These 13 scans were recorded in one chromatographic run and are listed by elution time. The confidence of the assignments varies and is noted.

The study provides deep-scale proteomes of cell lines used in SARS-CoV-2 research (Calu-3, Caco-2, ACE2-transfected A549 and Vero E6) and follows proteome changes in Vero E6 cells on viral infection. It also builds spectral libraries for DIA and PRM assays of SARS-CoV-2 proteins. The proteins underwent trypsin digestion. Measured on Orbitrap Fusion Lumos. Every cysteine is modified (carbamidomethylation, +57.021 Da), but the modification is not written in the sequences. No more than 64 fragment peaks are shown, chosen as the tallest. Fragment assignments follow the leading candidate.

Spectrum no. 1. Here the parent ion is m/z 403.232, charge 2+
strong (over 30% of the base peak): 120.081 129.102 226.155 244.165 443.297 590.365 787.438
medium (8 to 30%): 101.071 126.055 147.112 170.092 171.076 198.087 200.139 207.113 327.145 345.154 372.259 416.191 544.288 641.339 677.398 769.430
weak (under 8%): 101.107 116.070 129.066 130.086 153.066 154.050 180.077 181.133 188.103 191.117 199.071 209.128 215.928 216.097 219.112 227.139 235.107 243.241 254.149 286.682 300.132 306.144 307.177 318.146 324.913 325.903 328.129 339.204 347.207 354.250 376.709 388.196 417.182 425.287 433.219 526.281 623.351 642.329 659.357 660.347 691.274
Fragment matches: a1 at 101.071, imm(K) at 101.107, imm(F) at 120.081, y1-H2O at 129.102, y1-NH3 at 130.086, y1 at 147.112, a2 at 188.103, int. FA-CO at 191.117, b2-H2O at 198.087, b2-NH3 at 199.071, int. AK at 200.139, int. SF-CO at 207.113, b2 at 216.097, int. FA at 219.112, y2-H2O at 226.155, y2-NH3 at 227.139, int. SF at 235.107, y2 at 244.165, int. SFA at 306.144, y6++ at 339.204, b3-H2O at 345.154, int. FAK at 347.207, y3-H2O at 354.250, y3 at 372.259, b4-H2O at 416.191, y4-H2O at 425.287, y4 at 443.297, b5-H2O at 544.288, y5 at 590.365, b6-H2O at 641.339, b6-NH3 at 642.329, y6 at 677.398
Peptide matches:
  QSFAKPK: high, 99%
Molecular formula: C37H60N10O10
Share of listed intensity explained: 75%
Cleavages seen: 6 of 6
Observed mass: 804.449 Da

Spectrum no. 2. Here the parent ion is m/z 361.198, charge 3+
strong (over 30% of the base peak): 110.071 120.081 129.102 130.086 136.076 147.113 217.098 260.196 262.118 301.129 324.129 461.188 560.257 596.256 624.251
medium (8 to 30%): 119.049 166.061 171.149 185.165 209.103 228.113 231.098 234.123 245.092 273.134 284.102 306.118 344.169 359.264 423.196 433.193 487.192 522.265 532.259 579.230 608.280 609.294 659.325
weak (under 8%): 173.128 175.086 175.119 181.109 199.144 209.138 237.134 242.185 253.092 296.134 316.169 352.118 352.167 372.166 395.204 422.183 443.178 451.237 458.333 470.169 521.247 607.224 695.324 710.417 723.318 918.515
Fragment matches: imm(H) at 110.071, y1-H2O at 129.102, y1-NH3 at 130.086, imm(Y) at 136.076, y1 at 147.113, y2-H2O at 242.185, y2 at 260.196, a2 at 273.134, b2 at 301.129, int. HAD at 324.129, a3 at 344.169, y3 at 359.264, b3 at 372.166, int. ADHV at 423.196, y4 at 458.333, int. HADH at 461.188, b4 at 487.192, a5 at 596.256, b5 at 624.251, a6 at 695.324, y6 at 710.417, b6 at 723.318, y8 at 918.515
Peptide matches:
  YHADHVVLK: high, 99%
Molecular formula: C50H76N14O13
Share of listed intensity explained: 54%
Cleavages seen: 8 of 8
Observed mass: 1080.572 Da

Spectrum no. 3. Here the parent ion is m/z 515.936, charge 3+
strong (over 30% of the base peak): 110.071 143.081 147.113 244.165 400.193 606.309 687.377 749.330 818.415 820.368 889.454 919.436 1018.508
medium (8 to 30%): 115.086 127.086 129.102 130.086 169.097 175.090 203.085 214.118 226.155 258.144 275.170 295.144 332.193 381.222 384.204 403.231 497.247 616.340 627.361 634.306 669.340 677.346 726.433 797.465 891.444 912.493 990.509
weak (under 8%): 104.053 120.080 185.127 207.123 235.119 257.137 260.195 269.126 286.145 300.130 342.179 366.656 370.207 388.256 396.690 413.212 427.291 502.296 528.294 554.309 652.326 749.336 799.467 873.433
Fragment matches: imm(H) at 110.071, imm(F) at 120.080, y1-H2O at 129.102, y1-NH3 at 130.086, y1 at 147.113, int. PH-CO at 207.123, y2-H2O at 226.155, int. PH at 235.119, y2 at 244.165, b2-NH3 at 269.126, b6-NH3++ at 366.656, y3 at 381.222, int. VFH at 384.204, b3 at 400.193, b4 at 497.247, y4 at 528.294, a5 at 606.309, y5 at 627.361, b5 at 634.306, y6 at 726.433, b6 at 749.330, y7 at 797.465, b7 at 820.368, a8 at 891.444, y8 at 912.493, b8 at 919.436, a9 at 990.509, b9 at 1018.508
Peptide matches:
  RENPHDAVVFHPK: high, 99%
Molecular formula: C69H104N22O19
Share of listed intensity explained: 64%
Cleavages seen: 10 of 12
Observed mass: 1544.786 Da

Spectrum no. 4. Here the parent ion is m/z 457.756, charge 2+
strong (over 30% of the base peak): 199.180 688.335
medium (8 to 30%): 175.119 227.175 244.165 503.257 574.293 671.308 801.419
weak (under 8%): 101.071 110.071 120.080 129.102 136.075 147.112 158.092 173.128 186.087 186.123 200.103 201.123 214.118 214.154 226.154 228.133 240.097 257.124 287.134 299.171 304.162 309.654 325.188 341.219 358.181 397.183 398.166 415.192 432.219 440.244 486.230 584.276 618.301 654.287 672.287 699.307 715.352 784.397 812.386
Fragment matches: imm(Q) at 101.071, y1-NH3 at 158.092, y1 at 175.119, int. NA at 186.087, a2 at 199.180, int. AQ at 200.103, b2 at 227.175, int. LN at 228.133, int. NAA at 257.124, y2-NH3 at 287.134, int. LNA at 299.171, y2 at 304.162, b3 at 341.219, y3-NH3 at 415.192, y3 at 432.219, y4-NH3 at 486.230, y4 at 503.257, y5 at 574.293, y6-NH3 at 671.308, y6 at 688.335, y7-NH3 at 784.397, y7 at 801.419
Peptide matches:
  LLNAAQER: high, 99%
Molecular formula: C38H67N13O13
Share of listed intensity explained: 82%
Cleavages seen: 7 of 7
Observed mass: 913.497 Da

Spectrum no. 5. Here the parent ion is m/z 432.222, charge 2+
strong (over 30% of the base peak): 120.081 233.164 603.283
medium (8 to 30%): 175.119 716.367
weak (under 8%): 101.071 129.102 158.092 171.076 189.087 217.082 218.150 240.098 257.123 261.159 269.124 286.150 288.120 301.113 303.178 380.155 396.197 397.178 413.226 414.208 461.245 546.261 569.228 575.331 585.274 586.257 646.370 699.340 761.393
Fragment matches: imm(Q) at 101.071, imm(F) at 120.081, y1-NH3 at 158.092, y1 at 175.119, a2 at 233.164, int. QQ at 257.123, b2 at 261.159, y2-NH3 at 286.150, int. GDQ at 301.113, y2 at 303.178, y3-H2O at 413.226, y3-NH3 at 414.208, y4 at 546.261, y5-H2O at 585.274, y5-NH3 at 586.257, y5 at 603.283, y6-NH3 at 699.340, y6 at 716.367
Peptide matches:
  FLGDQQR: high, 98%
Molecular formula: C37H58N12O12
Share of listed intensity explained: 91%
Cleavages seen: 5 of 6
Observed mass: 862.429 Da

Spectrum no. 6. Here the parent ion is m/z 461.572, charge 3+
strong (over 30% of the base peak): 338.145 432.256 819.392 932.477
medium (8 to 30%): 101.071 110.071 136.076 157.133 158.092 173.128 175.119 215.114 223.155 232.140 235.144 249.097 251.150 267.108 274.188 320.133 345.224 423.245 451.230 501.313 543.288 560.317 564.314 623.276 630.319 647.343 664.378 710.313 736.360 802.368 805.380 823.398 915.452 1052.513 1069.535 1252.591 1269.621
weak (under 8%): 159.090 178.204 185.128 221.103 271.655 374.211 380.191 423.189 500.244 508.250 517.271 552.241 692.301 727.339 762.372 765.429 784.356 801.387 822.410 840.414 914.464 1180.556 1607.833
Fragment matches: imm(Q) at 101.071, imm(H) at 110.071, a2 at 157.133, y1-NH3 at 158.092, y1 at 175.119, b2 at 185.128, y2-NH3 at 215.114, int. HL-CO at 223.155, y2 at 232.140, int. EH-H2O at 249.097, int. HL at 251.150, int. EH at 267.108, y5-H2O++ at 271.655, int. AEH-H2O at 320.133, int. AEH at 338.145, y3 at 345.224, int. EHL at 380.191, y4 at 432.256, b4 at 451.230, y5-NH3 at 543.288, y5 at 560.317, b5 at 564.314, y6-NH3 at 630.319, y6 at 647.343, b7 at 736.360, y7 at 762.372, y8-H2O at 801.387, y8-NH3 at 802.368, b8-H2O at 805.380, y8 at 819.392, b8 at 823.398, y9-H2O at 914.464, y9-NH3 at 915.452, y9 at 932.477, y10-NH3 at 1052.513, y10 at 1069.535, y12-NH3 at 1252.591, y12 at 1269.621
Peptide matches:
  IAEHLGDSQSLGR: high, 99%
Molecular formula: C57H95N19O21
Share of listed intensity explained: 80%
Cleavages seen: 12 of 12
Observed mass: 1381.694 Da

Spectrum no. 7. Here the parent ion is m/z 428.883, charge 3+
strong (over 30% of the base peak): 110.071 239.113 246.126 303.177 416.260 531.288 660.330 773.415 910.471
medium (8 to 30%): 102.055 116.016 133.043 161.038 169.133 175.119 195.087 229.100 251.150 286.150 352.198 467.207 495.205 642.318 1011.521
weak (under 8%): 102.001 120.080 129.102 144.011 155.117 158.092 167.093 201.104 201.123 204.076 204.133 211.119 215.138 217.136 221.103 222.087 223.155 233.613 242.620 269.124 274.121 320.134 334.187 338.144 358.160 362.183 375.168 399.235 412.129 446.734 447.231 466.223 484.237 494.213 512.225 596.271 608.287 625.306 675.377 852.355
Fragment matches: imm(E) at 102.055, imm(H) at 110.071, a1 at 133.043, y1-NH3 at 158.092, y1 at 175.119, int. TH-CO at 211.119, int. LT at 215.138, int. TH-H2O at 221.103, int. HL-CO at 223.155, int. TH at 239.113, a2 at 246.126, int. HL at 251.150, b2 at 274.121, y2-NH3 at 286.150, y2 at 303.177, int. LTH-H2O at 334.187, int. LTH at 352.198, int. LED at 358.160, b3 at 375.168, y3-NH3 at 399.235, y3 at 416.260, y7-H2O++ at 446.734, y7-NH3++ at 447.231, b4-H2O at 494.213, b4 at 512.225, y4 at 531.288, b5 at 625.306, y5-H2O at 642.318, y5 at 660.330, y6 at 773.415, y7 at 910.471, y8 at 1011.521
Peptide matches:
  CLTHLEDLQR: high, 99%
Molecular formula: C53H89N17O18S
Share of listed intensity explained: 76%
Cleavages seen: 8 of 9
Observed mass: 1283.627 Da

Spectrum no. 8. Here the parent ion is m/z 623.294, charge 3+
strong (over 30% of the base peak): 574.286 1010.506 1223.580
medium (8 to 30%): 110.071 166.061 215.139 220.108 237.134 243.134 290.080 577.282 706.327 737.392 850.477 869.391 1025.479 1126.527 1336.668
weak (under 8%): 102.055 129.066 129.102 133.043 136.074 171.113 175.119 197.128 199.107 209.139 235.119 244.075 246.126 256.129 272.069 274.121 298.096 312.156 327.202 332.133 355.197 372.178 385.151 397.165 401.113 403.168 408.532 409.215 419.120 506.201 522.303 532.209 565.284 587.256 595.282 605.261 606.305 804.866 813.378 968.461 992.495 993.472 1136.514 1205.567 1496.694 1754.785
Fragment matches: imm(E) at 102.055, imm(C(cam)) at 133.043, imm(Y) at 136.074, int. PT-CO at 171.113, y1 at 175.119, int. PT at 199.107, a2 at 215.139, b2 at 243.134, int. CL-CO at 246.126, int. PTG at 256.129, int. EC-H2O at 272.069, int. CL at 274.121, int. EC at 290.080, int. PTGV at 355.197, b3 at 372.178, int. EEC-H2O at 401.113, int. EEC at 419.120, b4 at 532.209, y4 at 577.282, y5 at 706.327, y13-NH3++ at 804.866, y13++ at 813.378, y6 at 869.391, y7 at 968.461, y8 at 1025.479, y9 at 1126.527, y10-H2O at 1205.567, y10 at 1223.580, y11 at 1336.668, y12 at 1496.694, y14 at 1754.785
Peptide matches:
  LEECLPTGVYECNKR: high, 99%
Molecular formula: C78H126N22O27S2
Share of listed intensity explained: 54%
Cleavages seen: 12 of 14
Observed mass: 1866.860 Da

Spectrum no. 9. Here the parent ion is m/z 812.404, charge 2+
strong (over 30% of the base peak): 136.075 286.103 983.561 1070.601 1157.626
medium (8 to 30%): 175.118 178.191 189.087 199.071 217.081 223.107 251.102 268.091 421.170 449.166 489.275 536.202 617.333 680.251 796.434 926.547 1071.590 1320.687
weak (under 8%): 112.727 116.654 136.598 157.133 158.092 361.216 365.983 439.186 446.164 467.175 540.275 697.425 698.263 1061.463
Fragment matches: imm(Y) at 136.075, y1-NH3 at 158.092, y1 at 175.118, a2 at 189.087, b2-H2O at 199.071, b2 at 217.081, int. SY-CO at 223.107, int. SY at 251.102, b3-H2O at 286.103, y3 at 361.216, b4-H2O at 449.166, b4 at 467.175, y4 at 489.275, b5-H2O at 536.202, int. PVQQS at 540.275, y5 at 617.333, b7-H2O at 680.251, b7 at 698.263, y7-NH3 at 796.434, y8 at 926.547, y9 at 983.561, y10 at 1070.601, y11 at 1157.626, y12 at 1320.687
Peptide matches:
  DTSYSSGIPVQQSVR: high, 99%
Molecular formula: C68H110N20O26
Share of listed intensity explained: 83%
Cleavages seen: 10 of 14
Observed mass: 1622.793 Da

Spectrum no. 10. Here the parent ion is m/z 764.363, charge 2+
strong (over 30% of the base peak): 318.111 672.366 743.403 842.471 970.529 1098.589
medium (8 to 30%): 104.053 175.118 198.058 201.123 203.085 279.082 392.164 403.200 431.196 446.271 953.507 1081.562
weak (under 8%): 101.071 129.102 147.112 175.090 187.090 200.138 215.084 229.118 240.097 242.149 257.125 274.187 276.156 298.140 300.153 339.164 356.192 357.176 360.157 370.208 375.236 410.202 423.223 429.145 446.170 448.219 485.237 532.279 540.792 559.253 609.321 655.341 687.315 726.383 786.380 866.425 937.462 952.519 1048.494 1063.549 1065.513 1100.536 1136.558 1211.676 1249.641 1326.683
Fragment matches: imm(Q) at 101.071, imm(M) at 104.053, y1-H2O at 129.102, y1 at 147.112, b2-CH4SO at 215.084, y2 at 276.156, b2 at 279.082, b3 at 392.164, y3 at 423.223, y5 at 609.321, y7 at 866.425, y8 at 937.462, y9-NH3 at 1048.494, y9 at 1065.513, y10 at 1136.558, y11 at 1249.641
Peptide matches:
  M[Oxidation]MLAQAQESVFEK: low, 60%
  MM[Oxidation]LAQAQESVFEK: very low, 30%
Observed mass: 1526.711 Da

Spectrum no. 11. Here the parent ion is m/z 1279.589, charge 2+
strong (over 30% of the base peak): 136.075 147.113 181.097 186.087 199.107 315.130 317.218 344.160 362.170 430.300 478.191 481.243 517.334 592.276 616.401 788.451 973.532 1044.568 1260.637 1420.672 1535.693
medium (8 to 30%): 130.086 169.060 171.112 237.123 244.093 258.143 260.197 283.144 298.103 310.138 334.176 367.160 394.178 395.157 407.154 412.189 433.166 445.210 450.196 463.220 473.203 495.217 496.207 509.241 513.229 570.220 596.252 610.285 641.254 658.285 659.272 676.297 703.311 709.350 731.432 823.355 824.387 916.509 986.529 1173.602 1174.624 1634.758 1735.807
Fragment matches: y1-NH3 at 130.086, imm(Y) at 136.075, y1 at 147.113, b2-NH3 at 169.060, int. IG at 171.112, int. PT-H2O at 181.097, b2 at 186.087, int. PT at 199.107, int. NE at 244.093, int. SIG at 258.143, y2 at 260.197, b3-NH3 at 298.103, b3 at 315.130, y3 at 317.218, int. PTY-H2O at 344.160, int. PTY at 362.170, b4-H2O at 394.178, b4-NH3 at 395.157, b4 at 412.189, y4 at 430.300, int. FTVD at 463.220, b5-H2O at 495.217, b5-NH3 at 496.207, int. PTYF at 509.241, b5 at 513.229, y5 at 517.334, int. PTYFT at 610.285, y6 at 616.401, b6-H2O at 658.285, b6-NH3 at 659.272, b6 at 676.297, int. PTYFTV at 709.350, y7 at 731.432, y8 at 788.451, b7 at 823.355, y9 at 916.509, y10 at 973.532, y11 at 1044.568, y12 at 1173.602, y13 at 1260.637, y14 at 1420.672, y15 at 1535.693, y16 at 1634.758, y17 at 1735.807
Peptide matches:
  ANEPTYFTVDCSEAGQGDVSIGIK: high, 99%
Molecular formula: C109H168N28O41S
Share of listed intensity explained: 80%
Cleavages seen: 22 of 23
Observed mass: 2557.163 Da

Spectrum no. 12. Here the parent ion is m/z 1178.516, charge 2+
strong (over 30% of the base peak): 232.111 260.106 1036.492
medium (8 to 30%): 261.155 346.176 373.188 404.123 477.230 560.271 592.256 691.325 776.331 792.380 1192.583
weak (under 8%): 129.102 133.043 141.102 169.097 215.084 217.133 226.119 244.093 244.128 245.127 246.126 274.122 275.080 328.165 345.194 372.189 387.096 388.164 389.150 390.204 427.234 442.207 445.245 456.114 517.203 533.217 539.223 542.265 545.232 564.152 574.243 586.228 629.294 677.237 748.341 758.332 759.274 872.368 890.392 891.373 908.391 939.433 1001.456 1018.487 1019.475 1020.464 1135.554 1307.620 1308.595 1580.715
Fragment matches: y1-H2O at 129.102, a1 at 133.043, int. PF-CO at 217.133, a2 at 232.111, int. NE at 244.093, y2-NH3 at 244.128, int. PF at 245.127, int. IC-CO at 246.126, b2 at 260.106, y2 at 261.155, int. IC at 274.122, int. CN at 275.080, int. PFT-H2O at 328.165, a3 at 345.194, int. PFT at 346.176, y3-H2O at 372.189, b3 at 373.188, int. ICN at 388.164, int. CLD at 389.150, y3 at 390.204, int. CNE at 404.123, int. VPFT at 445.245, y4 at 477.230, int. ICNE at 517.203, b4 at 533.217, int. PFTVD at 560.271, int. CNEC at 564.152, y5-H2O at 574.243, y5 at 592.256, y6 at 691.325, b6-NH3 at 759.274, y7 at 792.380, y8 at 939.433, y9-H2O at 1018.487, y9-NH3 at 1019.475, y9 at 1036.492, y10 at 1135.554, y11 at 1192.583, y12 at 1307.620, y14 at 1580.715
Peptide matches:
  CVICNECLDGVPFTVDSENK: high, 99%
Molecular formula: C97H154N26O36S3
Share of listed intensity explained: 85%
Cleavages seen: 15 of 19
Observed mass: 2355.017 Da

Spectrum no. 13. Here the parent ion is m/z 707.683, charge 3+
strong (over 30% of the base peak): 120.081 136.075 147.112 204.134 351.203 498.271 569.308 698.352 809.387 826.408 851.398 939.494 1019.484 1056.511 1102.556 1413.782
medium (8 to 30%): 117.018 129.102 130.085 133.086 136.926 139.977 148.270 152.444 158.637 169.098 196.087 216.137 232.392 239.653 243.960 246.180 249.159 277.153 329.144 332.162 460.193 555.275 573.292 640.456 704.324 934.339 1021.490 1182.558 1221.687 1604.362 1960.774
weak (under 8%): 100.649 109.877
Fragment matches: imm(F) at 120.081, y1-H2O at 129.102, y1-NH3 at 130.085, imm(Y) at 136.075, y1 at 147.112, int. PA at 169.098, y2 at 204.134, b2 at 216.137, int. YL-CO at 249.159, int. YL at 277.153, int. QEA at 329.144, int. PAY at 332.162, y3 at 351.203, y4 at 498.271, b5-H2O at 555.275, y5 at 569.308, b5 at 573.292, y6 at 698.352, b6 at 704.324, y7-NH3 at 809.387, y7 at 826.408, b7 at 851.398, y8 at 939.494, b9 at 1019.484, y9 at 1102.556, b10 at 1182.558
Peptide matches:
  SKLEDMFPAYLQEAFFGK: high, 99%
Molecular formula: C100H145N21O28S
Share of listed intensity explained: 75%
Cleavages seen: 13 of 17
Observed mass: 2120.027 Da